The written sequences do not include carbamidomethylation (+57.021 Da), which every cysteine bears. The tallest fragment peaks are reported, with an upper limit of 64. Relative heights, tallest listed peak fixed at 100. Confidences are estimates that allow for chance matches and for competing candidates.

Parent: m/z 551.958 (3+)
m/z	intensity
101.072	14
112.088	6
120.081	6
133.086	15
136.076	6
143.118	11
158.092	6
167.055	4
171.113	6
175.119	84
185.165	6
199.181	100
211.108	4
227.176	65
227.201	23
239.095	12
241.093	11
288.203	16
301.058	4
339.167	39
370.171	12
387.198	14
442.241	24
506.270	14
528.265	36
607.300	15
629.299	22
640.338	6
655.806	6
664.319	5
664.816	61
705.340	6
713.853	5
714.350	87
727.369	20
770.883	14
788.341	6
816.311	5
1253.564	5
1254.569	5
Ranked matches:
  LLVDGTGN(+0.98)RPSGVPDR, probability 98%
Elemental formula: C69H116N22O25
Explained intensity: 69%
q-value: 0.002
Precursor neutral mass: 1652.852 Da
Assigned peaks:
101.072	14	unknown
112.088	6	imm. R-NH3
120.081	6	unknown
133.086	15	unknown
136.076	6	unknown
143.118	11	unknown
158.092	6	y1-NH3
167.055	4	unknown
171.113	6	unknown
175.119	84	y1
185.165	6	unknown
199.181	100	a2
211.108	4	unknown
227.176	65	b2
227.201	23	unknown
239.095	12	unknown
241.093	11	unknown
288.203	16	unknown
301.058	4	unknown
339.167	39	unknown
370.171	12	y3-NH3
387.198	14	y3
442.241	24	y8^2+
506.270	14	unknown
528.265	36	y10^2+
607.300	15	y12^2+
629.299	22	unknown
640.338	6	unknown
655.806	6	y13-H2O^2+
664.319	5	unknown
664.816	61	y13^2+
705.340	6	y14-H2O^2+
713.853	5	unknown
714.350	87	y14^2+
727.369	20	y7
770.883	14	y15^2+
788.341	6	unknown
816.311	5	unknown
1253.564	5	unknown
1254.569	5	unknown

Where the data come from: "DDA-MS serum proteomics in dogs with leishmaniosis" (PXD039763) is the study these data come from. Sample organism: Canis lupus familiaris. Sample details: material: serum; extract: SCX elution 100 mM NH4HCO3. The protease here was trypsin. Acquired on Q Exactive.